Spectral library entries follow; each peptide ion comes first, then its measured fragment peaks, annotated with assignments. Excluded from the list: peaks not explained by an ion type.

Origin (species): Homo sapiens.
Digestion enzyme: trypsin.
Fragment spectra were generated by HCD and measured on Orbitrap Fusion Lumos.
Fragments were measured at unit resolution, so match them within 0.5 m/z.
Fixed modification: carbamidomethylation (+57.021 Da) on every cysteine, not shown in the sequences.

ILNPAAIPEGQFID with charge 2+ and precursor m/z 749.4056
199.1 = 140 a2; 227.1 = 217 b2; 247.1 = 157 y2; 341.2 = 196 b3; 394.2 = 72 y3; 438.3 = 94 b4; 492.3 = 75 b5-NH3; 509.4 = 97 b5; 552.4 = 68 a6; 563.3 = 203 b6-NH3;
579.4 = 215 y5; 580.4 = 636 b6; 581.3 = 93 b6+i; 676.3 = 173 b7-NH3; 693.4 = 473 b7; 694.4 = 84 b7+i; 788.4 = 67 y7-NH3; 805.4 = 1000 y7; 806.4 = 273 y7+i; 918.4 = 163 y8;
919.3 = 113 y8+i; 1104.7 = 132 b11
Assignment confidence: 99%